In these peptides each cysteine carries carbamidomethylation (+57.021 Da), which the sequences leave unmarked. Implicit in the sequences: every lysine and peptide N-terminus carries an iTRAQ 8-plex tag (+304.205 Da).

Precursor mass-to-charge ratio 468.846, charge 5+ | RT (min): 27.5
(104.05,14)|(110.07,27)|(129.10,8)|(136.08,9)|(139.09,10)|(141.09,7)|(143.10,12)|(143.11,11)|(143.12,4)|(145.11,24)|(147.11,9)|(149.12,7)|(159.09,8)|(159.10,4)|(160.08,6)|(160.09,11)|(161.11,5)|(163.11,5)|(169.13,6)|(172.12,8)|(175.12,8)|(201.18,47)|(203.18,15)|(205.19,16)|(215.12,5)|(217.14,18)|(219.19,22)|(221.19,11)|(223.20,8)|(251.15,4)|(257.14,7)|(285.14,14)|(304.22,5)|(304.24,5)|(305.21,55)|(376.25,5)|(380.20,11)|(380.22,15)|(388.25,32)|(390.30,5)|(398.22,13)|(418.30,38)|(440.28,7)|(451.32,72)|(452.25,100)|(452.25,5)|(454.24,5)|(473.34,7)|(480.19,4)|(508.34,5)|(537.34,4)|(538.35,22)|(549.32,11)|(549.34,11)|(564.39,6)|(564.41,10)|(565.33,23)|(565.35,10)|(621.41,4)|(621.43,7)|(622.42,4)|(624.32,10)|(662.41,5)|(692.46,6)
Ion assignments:
m/z 451.32: y1 +K
m/z 564.41: y2 +I
m/z 418.30: b1 +I
m/z 549.34: b2 +M
m/z 662.41: b3 +I
m/z 390.30: a1
m/z 104.05: imm(M)
m/z 110.07: imm(H)
m/z 305.21: whole tag
Peptide candidates:
1. IMIMTDQDQDGSHIK, probability 0.90
Intensity explained: 27% | Bonds covered: 5 of 14 | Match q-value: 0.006 | Neutral mass: 2339.194 Da

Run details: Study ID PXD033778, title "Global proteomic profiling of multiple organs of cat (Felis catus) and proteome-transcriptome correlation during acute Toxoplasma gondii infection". organism=Felis catus. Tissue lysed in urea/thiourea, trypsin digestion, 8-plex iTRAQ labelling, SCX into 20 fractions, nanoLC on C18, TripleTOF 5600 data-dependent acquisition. Digestion of the proteins employed trypsin. Acquisition was done on TripleTOF 5600.